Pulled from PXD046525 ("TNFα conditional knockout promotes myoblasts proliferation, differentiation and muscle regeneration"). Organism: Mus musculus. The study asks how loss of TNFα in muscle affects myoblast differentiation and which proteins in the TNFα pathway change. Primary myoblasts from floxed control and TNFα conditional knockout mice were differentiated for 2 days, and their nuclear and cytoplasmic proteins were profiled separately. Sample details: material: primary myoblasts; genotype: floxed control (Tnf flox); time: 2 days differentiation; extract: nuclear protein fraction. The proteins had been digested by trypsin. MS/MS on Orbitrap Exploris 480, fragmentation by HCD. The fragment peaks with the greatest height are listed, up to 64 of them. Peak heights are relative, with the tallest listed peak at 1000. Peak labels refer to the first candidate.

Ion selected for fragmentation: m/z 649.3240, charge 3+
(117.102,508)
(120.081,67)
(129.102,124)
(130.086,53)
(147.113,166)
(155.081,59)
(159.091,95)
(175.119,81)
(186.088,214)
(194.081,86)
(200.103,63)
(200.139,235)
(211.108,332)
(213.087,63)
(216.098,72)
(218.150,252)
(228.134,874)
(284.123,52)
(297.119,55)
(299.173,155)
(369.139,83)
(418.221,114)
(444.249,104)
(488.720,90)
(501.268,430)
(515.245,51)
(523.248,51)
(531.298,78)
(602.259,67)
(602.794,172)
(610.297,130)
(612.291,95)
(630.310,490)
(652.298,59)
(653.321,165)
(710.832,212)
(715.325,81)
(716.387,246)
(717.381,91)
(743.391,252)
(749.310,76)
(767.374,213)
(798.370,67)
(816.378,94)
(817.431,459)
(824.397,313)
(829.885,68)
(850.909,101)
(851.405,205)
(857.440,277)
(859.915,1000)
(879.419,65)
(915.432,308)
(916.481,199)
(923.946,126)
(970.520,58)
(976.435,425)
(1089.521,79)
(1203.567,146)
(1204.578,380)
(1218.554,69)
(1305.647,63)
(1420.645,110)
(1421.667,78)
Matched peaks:
y1 +K: 147.113
y2 +A: 218.150
y4 +PE: 444.249
y5 +G: 501.268
y6 +E: 630.310
y7 +I: 743.391
y8 +N: 857.440
y9 +I: 970.520
y11 +PD[Cation:Na]: 1204.578
y11++: 602.794
y12 +T: 1305.647
y12++: 653.321
y13 +D: 1420.645
y13++: 710.832
y14++ +L: 767.374
y15++ +N: 824.397
y16++ +A: 859.915
y17++ +Q: 923.946
b2 +VQ: 228.134
b3 +A: 299.173
b9: 976.435
b10 +I: 1089.521
b11 +N: 1203.567
y1-H2O: 129.102
y1-NH3: 130.086
y6-H2O: 612.291
y16-H2O++: 850.909
y16-NH3++: 851.405
y17-NH3++: 915.432
b2-NH3: 211.108
a2: 200.139
int(GP): 155.081
int(AN): 186.088
int(QA): 200.103
int(EGP): 284.123
Leading candidate: VQANLDTPDINIEGPEAK, carrying a sodium ion in place of a proton (+21.982 Da) at an undetermined site
Reliability: very likely, 90%
Next best: -
From protein: AHNAK nucleoprotein (Ahnak, E9Q616) | Residues: 4944-4961 | Organism: Mus musculus | Neutral mass: 1944.950 Da